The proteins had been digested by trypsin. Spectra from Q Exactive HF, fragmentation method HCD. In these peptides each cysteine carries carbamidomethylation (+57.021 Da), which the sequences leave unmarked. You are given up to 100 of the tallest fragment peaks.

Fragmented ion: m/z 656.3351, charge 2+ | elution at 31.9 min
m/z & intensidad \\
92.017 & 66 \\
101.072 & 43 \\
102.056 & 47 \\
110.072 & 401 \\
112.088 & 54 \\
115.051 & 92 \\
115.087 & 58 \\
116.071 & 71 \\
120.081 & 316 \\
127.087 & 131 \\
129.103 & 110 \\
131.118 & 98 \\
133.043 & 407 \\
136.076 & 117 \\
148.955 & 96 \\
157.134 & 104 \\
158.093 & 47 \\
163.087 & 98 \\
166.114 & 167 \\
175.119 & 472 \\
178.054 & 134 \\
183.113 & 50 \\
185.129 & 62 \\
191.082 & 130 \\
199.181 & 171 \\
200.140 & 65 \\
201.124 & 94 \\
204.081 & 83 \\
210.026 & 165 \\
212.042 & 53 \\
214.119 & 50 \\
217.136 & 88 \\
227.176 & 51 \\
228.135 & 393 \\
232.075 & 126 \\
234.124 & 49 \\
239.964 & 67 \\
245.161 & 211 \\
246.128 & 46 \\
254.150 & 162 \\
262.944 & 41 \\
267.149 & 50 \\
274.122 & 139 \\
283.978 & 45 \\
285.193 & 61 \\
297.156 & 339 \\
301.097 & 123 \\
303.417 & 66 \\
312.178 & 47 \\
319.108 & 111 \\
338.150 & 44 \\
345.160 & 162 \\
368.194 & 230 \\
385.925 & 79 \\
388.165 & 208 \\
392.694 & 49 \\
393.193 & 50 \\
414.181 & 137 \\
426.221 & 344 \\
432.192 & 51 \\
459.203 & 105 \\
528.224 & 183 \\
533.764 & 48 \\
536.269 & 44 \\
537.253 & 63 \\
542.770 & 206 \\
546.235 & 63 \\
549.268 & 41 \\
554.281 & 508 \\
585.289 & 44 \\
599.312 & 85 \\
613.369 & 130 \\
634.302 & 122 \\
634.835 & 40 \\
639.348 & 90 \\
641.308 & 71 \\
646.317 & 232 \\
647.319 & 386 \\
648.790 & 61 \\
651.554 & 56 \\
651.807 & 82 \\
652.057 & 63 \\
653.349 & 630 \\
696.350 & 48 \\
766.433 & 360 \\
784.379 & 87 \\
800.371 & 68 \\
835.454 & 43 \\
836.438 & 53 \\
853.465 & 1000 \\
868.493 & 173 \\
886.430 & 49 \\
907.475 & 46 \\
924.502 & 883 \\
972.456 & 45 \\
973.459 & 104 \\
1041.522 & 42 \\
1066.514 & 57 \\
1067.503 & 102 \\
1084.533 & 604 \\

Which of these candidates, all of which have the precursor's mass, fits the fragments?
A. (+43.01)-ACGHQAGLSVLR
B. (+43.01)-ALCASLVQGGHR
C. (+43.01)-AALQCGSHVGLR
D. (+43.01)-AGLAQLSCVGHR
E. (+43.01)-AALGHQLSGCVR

Choose B, (+43.01)-ALCASLVQGGHR. b and y ions with a match: 3 for A, 16 for B, 3 for C, 4 for D and 3 for E.

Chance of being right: 0.90
What each peak is: 101.072 is Q immonium, 110.072 is H immonium, 112.088 is R-NH3 immonium, 115.051 is b1, 133.043 is C(cam) immonium, 158.093 is y1-NH3, 175.119 is y1, 183.113 is internal SL-H2O, 200.140 is a2, 201.124 is internal SL, 204.081 is internal CA-CO, 228.135 is b2, 232.075 is internal CA, 246.128 is internal LC-CO, 274.122 is internal LC, 301.097 is internal CAS-H2O, 312.178 is y2, 319.108 is internal CAS, 345.160 is internal LCA, 388.165 is b3, 426.221 is y4, 432.192 is internal LCAS, 459.203 is b4, 528.224 is b5-H2O, 533.764 is y10-H2O^2+, 537.253 is y5-NH3, 542.770 is y10^2+, 546.235 is b5, 554.281 is y5, 599.312 is y11^2+, 641.308 is b6-H2O, 653.349 is y6, 766.433 is y7, 835.454 is y8-H2O, 836.438 is y8-NH3, 853.465 is y8, 907.475 is y9-NH3, 924.502 is y9, 1066.514 is y10-H2O, 1067.503 is y10-NH3, 1084.533 is y10